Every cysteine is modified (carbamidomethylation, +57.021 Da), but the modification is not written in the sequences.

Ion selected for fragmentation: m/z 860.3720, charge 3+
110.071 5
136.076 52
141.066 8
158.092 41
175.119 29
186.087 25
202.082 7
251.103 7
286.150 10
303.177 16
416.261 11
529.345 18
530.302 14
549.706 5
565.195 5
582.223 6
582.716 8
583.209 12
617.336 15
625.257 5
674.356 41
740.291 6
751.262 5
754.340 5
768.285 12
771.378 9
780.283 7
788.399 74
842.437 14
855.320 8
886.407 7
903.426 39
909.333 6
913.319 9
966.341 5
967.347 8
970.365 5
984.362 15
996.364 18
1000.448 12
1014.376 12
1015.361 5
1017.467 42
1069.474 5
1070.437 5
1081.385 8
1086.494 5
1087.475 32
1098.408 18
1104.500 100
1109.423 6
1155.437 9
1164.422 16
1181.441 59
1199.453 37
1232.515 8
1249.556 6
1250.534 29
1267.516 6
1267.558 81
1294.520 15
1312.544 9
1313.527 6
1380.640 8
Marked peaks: 110.071 immonium H | 136.076 immonium Y | 158.092 a2 | 175.119 y1 | 186.087 b2 | 202.082 internal-SN | 251.103 internal-YS | 286.150 y2-NH3 | 303.177 y2 | 416.261 y3 | 530.302 y4 | 549.706 b10++ | 617.336 y5 | 674.356 y6 | 740.291 a7 | 751.262 b7-NH3 | 768.285 b7 | 771.378 y7-NH3 | 788.399 y7 | 855.320 b8 | 886.407 y8-NH3 | 903.426 y8 | 984.362 b9 | 1000.448 y9-NH3 | 1017.467 y9 | 1081.385 b10-NH3 | 1086.494 y10-H2O | 1087.475 y10-NH3 | 1098.408 b10 | 1104.500 y10 | 1181.441 b11-H2O | 1199.453 b11 | 1249.556 y11-H2O | 1250.534 y11-NH3 | 1267.558 y11 | 1294.520 b12-H2O | 1312.544 b12 | 1380.640 y12
Possible sequences:
* NASEDNHSENTLYSNDNGSNLQR, probability 0.99
Molecular formula: C101H155N35O45
Precursor error: +1.0 ppm
Share of listed intensity explained: 81%
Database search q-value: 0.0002
Observed mass: 2578.094 Da
Residues whose order the peaks leave open: N1-A2, S3-H7

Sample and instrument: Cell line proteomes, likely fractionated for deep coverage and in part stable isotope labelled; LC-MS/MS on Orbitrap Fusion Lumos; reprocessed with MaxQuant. The proteins were cleaved with trypsin. MS instrument: Orbitrap Fusion Lumos.